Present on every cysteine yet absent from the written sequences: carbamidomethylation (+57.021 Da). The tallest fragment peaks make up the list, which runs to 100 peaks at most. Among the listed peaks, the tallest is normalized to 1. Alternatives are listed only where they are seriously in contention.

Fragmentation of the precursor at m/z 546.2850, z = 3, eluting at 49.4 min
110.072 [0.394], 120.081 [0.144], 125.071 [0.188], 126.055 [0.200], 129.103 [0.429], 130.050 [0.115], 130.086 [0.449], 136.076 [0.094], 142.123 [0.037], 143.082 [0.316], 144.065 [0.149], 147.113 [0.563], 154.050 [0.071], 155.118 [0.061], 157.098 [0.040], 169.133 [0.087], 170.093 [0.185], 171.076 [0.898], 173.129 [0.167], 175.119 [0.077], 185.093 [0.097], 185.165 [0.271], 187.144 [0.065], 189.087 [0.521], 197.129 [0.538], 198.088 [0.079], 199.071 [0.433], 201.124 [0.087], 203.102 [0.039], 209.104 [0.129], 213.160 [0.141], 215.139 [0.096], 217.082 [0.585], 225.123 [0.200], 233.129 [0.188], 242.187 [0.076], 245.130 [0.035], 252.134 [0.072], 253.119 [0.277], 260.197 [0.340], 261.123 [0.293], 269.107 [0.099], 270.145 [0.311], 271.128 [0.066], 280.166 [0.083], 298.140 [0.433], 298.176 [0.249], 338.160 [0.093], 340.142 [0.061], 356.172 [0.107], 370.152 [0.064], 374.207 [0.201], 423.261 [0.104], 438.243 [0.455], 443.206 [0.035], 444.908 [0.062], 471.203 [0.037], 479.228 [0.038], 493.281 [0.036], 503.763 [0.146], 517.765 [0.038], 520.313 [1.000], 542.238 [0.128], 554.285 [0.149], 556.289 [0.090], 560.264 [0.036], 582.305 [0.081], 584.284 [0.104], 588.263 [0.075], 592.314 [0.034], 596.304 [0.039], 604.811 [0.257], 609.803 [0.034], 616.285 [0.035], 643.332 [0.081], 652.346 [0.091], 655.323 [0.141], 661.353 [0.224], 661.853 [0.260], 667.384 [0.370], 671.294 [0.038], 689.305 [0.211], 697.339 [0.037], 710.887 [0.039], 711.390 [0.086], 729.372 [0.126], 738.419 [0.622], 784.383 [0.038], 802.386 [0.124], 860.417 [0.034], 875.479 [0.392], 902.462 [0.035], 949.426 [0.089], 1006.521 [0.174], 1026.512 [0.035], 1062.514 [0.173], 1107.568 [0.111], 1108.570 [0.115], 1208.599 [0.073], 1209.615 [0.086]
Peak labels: y1 +K 147.11; y2 +I 260.20; y3 +Y 423.26; y4 +P 520.31; y5 +F 667.38; y6 +A 738.42; y7 +H 875.48; y7²⁺ 438.24; y8 +M 1006.52; y8²⁺ 503.76; y9 +T 1107.57; y9²⁺ 554.29; y10²⁺ +T 604.81; y11²⁺ +L 661.35; y12²⁺ +V 710.89; b2 +N(deam)T 217.08; y1-H2O 129.10; y1-NH3 130.09; y2-H2O 242.19; y11-H2O²⁺ 652.35; b2-H2O 199.07; b3-H2O 298.14; a2 189.09; int(TV-CO) 173.13; int(TT-H2O) 185.09; int(VL-CO) 185.17; int(LT-CO) 187.14; int(LT-H2O) 197.13; int(TV) 201.12; int(TT) 203.10; int(HA) 209.10; int(VL) 213.16; int(LT) 215.14; int(PY-CO) 233.13; int(FP) 245.13; int(PY) 261.12; int(MH) 269.11; int(MHA) 340.14; int(HAF) 356.17; int(TMH) 370.15; int(PYI) 374.21; int(TTMH) 471.20; int(AFPY) 479.23; H immonium 110.07; F immonium 120.08; Y immonium 136.08; y11²⁺ M+1 661.85; y9 M+1 1108.57
Peptide: N(deam)TVLTTMHAFPYIK
Assignment confidence: 0.99
Modified residues: deamidation on N1
Cleavages seen: 12 of 13
Source protein: Dedicator of cytokinesis protein 8 (DOCK8, Q8NF50)
Taxon: Homo sapiens
Precursor neutral mass: 1635.833 Da
Stretches of unproven order: N1-T2

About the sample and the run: Species sampled: Homo sapiens. Enzymatic digestion was performed using trypsin. The peptide ions were fragmented by HCD.